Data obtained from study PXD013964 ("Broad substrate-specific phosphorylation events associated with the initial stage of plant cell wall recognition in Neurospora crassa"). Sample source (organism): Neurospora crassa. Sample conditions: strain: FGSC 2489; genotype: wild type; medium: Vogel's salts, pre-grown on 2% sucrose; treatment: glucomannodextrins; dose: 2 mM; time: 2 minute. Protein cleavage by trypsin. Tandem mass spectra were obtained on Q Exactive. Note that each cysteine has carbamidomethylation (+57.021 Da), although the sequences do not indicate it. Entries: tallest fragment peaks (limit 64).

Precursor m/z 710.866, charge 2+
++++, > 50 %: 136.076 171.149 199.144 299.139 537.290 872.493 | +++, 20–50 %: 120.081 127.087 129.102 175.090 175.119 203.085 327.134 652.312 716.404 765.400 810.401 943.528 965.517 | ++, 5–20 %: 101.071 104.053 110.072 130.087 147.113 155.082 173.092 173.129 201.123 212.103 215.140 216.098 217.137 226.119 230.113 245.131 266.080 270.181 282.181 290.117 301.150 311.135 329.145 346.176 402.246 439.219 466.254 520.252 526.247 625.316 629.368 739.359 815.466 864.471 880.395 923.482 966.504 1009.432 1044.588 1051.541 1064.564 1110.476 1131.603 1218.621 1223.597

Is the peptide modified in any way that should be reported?
Modifications to report: none.

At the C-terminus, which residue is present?
Arginine, i.e. R.

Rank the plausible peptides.
AMSSTAGVSQVLNR
ID confidence: 0.99

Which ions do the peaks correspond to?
[(101.07, "Q immonium"), (104.05, "M immonium"), (175.09, "a2"), (175.12, "y1"), (203.09, "b2"), (212.10, "int(TAG-H2O)"), (230.11, "int(TAG)"), (290.12, "b3"), (402.25, "y3"), (629.37, "y5"), (716.40, "y6"), (815.47, "y7"), (872.49, "y8"), (943.53, "y9"), (1044.59, "y10"), (1131.60, "y11")]

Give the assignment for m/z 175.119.
The signal at m/z 175.119 is annotated y1: the last residue (R), charge 1+.

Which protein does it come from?
DNA-directed RNA polymerase subunit beta (NCU05120, Q7RYF4), residues 525 to 538.

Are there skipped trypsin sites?
None.